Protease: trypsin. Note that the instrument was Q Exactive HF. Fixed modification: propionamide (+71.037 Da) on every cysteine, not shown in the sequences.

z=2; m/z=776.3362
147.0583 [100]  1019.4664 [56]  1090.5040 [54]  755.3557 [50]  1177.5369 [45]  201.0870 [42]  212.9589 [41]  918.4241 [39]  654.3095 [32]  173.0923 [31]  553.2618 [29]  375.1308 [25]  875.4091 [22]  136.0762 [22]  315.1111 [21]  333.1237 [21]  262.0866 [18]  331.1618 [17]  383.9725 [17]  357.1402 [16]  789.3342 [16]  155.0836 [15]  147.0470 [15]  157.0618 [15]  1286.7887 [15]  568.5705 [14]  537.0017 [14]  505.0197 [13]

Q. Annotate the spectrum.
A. 553.2618 y4 | 654.3095 y5 +T | 755.3557 y6 +T | 918.4241 y7 +Y | 1019.4664 y8 +T | 1090.5040 y9 +A | 1177.5369 y10 +S | 201.0870 b2 +AE | 375.1308 b3 +C | 173.0923 a2 | 262.0866 internal-CS | 315.1111 internal-CSA-18 | 333.1237 internal-CSA | 136.0762 imm. Y

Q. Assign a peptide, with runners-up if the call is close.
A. AECSATYTTYQDK, very strong, 99%

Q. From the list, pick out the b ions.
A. b2 and b3.